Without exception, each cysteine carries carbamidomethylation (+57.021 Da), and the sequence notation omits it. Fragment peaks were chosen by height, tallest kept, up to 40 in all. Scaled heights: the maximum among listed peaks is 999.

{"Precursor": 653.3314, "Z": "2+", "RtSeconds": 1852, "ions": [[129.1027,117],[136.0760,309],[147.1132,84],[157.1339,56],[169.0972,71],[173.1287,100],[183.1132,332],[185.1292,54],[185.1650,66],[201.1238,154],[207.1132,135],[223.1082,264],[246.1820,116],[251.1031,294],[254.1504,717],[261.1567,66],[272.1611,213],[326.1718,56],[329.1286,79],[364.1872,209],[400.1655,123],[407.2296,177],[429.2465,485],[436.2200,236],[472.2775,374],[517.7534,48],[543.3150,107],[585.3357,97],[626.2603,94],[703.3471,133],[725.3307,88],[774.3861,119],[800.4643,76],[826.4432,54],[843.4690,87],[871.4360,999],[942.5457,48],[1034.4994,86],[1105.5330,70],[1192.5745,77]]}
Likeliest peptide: ISAYPACAPEVK (near certain, 99%)
Formula: C58H92N14O18S | Error: +3.7 ppm | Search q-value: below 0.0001 | Neutral mass: 1304.648 Da | Residues the ladder does not order: P9-E10
Annotated peaks:
129.1027: y1-18
136.0760: immonium Y
147.1132: y1
169.0972: internal PA
173.1287: a2
183.1132: b2-18
201.1238: b2
246.1820: y2
254.1504: b3-18
272.1611: b3
326.1718: internal PEV
329.1286: internal PAC
400.1655: internal PACA
436.2200: y8^2
472.2775: y4
517.7534: y9^2
543.3150: y5
626.2603: internal PACAPE
703.3471: y6
774.3861: y7
871.4360: y8
1034.4994: y9
1105.5330: y10
1192.5745: y11

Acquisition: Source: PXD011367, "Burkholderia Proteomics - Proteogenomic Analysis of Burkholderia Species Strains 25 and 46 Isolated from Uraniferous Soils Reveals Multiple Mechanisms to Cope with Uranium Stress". Source species: Burkholderia sp. H5.7(2011). Experimental condition: strain: SRS-46; genome: SAMN08567954; material: cells; treatment: untreated (no uranium); dose: 0 µM uranium; time: 1 day; medium: 4 M medium with 0.04% yeast extract. Digest: trypsin. Data were collected on Q Exactive.